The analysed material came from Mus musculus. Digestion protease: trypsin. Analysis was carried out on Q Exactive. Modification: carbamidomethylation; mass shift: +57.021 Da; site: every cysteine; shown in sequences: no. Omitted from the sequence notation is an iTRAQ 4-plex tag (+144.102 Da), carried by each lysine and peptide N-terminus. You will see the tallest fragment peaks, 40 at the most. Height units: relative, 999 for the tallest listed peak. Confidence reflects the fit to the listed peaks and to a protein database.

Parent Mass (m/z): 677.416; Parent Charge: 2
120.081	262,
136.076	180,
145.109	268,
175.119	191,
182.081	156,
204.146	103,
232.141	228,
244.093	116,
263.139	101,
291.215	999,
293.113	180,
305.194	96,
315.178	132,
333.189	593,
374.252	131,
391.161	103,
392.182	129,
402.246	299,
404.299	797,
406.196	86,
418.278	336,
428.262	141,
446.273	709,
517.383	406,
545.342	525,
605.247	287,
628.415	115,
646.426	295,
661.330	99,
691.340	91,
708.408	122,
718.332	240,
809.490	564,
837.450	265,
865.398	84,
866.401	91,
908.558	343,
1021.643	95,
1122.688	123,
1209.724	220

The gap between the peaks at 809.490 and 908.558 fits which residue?
Observed difference: 99.068. Matching residue: valine (V). Residue mass: 99.068.

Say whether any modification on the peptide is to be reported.
None.

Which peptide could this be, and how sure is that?
STIVYEILK
Assignment confidence: secure
Other contenders: nothing close

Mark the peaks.
291.215 y1; 404.299 y2; 517.383 y3; 646.426 y4; 809.490 y5; 908.558 y6; 1021.643 y7; 1122.688 y8; 232.141 b1; 333.189 b2; 446.273 b3; 545.342 b4; 708.408 b5; 837.450 b6; 628.415 y4-18; 315.178 b2-18; 428.262 b3-18; 204.146 a1; 305.194 a2; 418.278 a3; 263.139 internal VY; 293.113 internal YE; 392.182 internal VYE; 406.196 internal YEI; 136.076 Imm-Y; 145.109 cleaved tag

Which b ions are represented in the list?
b1, b2, b3, b4, b5 and b6.

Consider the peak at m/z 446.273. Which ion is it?
Identity of m/z 446.273: b3 - the first 3 residues (STI), charge 1+.